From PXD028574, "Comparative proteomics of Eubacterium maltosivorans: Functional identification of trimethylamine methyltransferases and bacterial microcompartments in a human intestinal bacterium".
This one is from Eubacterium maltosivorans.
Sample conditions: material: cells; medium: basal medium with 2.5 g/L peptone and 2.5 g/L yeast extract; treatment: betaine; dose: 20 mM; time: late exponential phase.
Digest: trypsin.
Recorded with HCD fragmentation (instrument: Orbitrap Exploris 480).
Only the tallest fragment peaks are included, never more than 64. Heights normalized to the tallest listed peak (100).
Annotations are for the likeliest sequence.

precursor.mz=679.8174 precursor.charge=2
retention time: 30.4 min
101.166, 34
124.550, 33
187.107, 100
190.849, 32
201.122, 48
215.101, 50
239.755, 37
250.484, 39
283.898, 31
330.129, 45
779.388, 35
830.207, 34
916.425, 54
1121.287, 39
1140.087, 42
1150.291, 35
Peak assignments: 187.11 -> a2, 215.10 -> b2, 330.13 -> b3, 916.43 -> y6
Best match: DVDIYEQWYK
Estimated probability: 90%
Not ruled out: nothing close
Formula: C64H87N13O20; Calculated monoisotopic mass: 1357.6190 Da; Mass error: +0.9 ppm; Share of listed intensity explained: 36%; Cleavages seen: 3 of 9; From protein: N-acetyl-gamma-glutamyl-phosphate reductase (argC, A0A4P9C4X8); Position in protein: 106-115; Organism: Eubacterium maltosivorans; Order taken from the database: D1-V2, Y5-K10